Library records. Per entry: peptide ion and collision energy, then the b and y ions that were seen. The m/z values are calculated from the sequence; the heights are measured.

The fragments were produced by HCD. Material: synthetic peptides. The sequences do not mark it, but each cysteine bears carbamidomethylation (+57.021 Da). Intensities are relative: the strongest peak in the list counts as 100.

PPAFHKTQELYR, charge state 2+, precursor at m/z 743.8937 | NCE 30
175.119	9	y1
413.218	7	b4
550.277	7	b5
611.322	10	y9++
646.841	10	y10++
695.367	100	y11++
708.367	7	y5
809.415	23	y6
937.510	19	y7
1074.569	33	y8
1221.637	8	y9
1292.675	7	y10
1389.727	7	y11

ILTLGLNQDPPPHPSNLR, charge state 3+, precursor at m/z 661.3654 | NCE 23
175.119	1	y1
227.175	9	b2
328.223	8	b3
410.725	3	y7++
441.307	2	b4
459.251	5	y8++
498.329	2	b5
507.778	100	y9++
565.291	3	y10++
611.413	2	b6
629.320	3	y11++
686.342	11	y12++
725.456	1	b7
742.884	6	y13++
771.395	28	y14++
820.442	2	y7
827.937	9	y15++
847.947	1	b16++
853.514	1	b8
878.460	23	y16++
917.495	1	y8
935.003	3	y17++
968.541	16	b9
1014.548	12	y9

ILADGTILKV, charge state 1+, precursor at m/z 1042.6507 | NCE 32
227.175	31	b2
246.181	39	y2
298.213	12	b3
359.265	26	y3
413.239	18	b4
470.261	9	b5
472.349	20	y4
571.309	100	b6
573.397	9	y5
630.419	47	y6
684.393	67	b7
745.445	17	y7
797.477	16	b8
816.483	21	y8
925.572	10	b9
929.567	7	y9

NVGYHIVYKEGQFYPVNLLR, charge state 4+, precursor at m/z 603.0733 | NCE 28
136.074	54	immonium Y
175.119	4	y1
214.119	16	b2
258.169	1	y4++
271.140	1	b3
288.203	4	y2
342.677	1	b6++
356.229	38	y6++
401.287	5	y3
434.203	1	b4
437.761	4	y7++
511.295	1	y8++
512.593	2	b13+++
515.330	37	y4
566.947	1	b14+++
571.262	3	b5
599.298	2	b15+++
614.398	12	y5
630.822	1	b11++
659.363	8	y16+++
668.356	1	y11++
670.335	1	b17+++
684.346	4	b6
694.852	3	b12++
711.451	100	y6
713.718	1	y17+++
732.404	2	y12++
732.725	41	y18+++
765.748	6	y19+++
768.386	16	b13++
783.415	8	b7
813.936	4	y13++
849.917	8	b14++
863.470	7	y14++
874.515	5	y7
920.012	5	y15++
946.478	5	b8
1021.583	3	y8

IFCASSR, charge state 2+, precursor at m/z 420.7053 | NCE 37
175.119	57	y1
261.160	3	b2
262.151	5	y2
349.183	20	y3
420.220	53	y4
580.251	100	y5
727.319	49	y6

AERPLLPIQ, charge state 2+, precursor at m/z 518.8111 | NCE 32
147.076	61	y1
201.087	1	b2
260.160	5	y2
284.166	1	b5++
340.708	4	b6++
357.213	22	y3
389.235	17	b7++
445.777	1	b8++
454.241	1	b4
470.297	2	y4
567.325	10	b5
680.409	100	b6
777.462	3	b7
836.535	1	y7
890.546	45	b8

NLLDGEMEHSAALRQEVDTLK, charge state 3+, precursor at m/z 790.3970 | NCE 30
147.113	14	y1
228.134	46	b2
260.197	3	y2
341.218	22	b3
361.245	17	y3
476.271	4	y4
575.340	3	y5
734.399	20	y13++
798.921	11	y14++
864.441	18	y15++
928.962	4	y16++
957.473	43	y17++
1014.986	100	y18++
1071.528	65	y19++